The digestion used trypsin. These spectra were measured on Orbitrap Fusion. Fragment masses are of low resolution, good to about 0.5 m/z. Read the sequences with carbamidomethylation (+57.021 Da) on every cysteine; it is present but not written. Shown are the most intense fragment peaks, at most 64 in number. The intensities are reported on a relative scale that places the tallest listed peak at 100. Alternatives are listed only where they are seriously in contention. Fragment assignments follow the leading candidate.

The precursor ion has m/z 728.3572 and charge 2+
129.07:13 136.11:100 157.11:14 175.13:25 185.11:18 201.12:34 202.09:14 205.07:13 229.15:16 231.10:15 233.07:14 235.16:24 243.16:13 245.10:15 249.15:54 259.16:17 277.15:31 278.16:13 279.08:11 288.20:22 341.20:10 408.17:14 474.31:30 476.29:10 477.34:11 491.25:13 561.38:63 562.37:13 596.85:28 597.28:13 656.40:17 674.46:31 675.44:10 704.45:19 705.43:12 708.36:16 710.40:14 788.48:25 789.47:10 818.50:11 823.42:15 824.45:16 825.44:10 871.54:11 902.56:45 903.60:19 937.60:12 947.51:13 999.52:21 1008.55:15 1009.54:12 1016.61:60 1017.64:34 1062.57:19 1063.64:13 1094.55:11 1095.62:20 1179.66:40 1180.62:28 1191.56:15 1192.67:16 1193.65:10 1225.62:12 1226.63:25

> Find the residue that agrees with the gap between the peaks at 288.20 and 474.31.
The distance between the peaks is 186.11, which fits the residue mass of tryptophan (W), 186.08.

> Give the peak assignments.
175.13 y1 +R
288.20 y2 +L
474.31 y3 +W
561.38 y4 +S
674.46 y5 +L
788.48 y6 +N
902.56 y7 +N
1016.61 y8 +N
1179.66 y9 +Y
277.15 b2 +EF
157.11 y1-H2O
656.40 y5-H2O
999.52 y8-NH3
259.16 b2-H2O
249.15 a2
136.11 immonium Y
562.37 y4 M+1
675.44 y5 M+1
789.47 y6 M+1
903.60 y7 M+1
1017.64 y8 M+1
1180.62 y9 M+1

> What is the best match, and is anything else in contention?
EFYNNNLSWLR
Posterior probability: 0.99

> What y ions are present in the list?
y1, y2, y3, y4, y5, y6, y7, y8 and y9.

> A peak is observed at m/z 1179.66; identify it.
Identity of m/z 1179.66: y9 - the last 9 residues (YNNNLSWLR), charge 1+.

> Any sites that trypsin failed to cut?
None.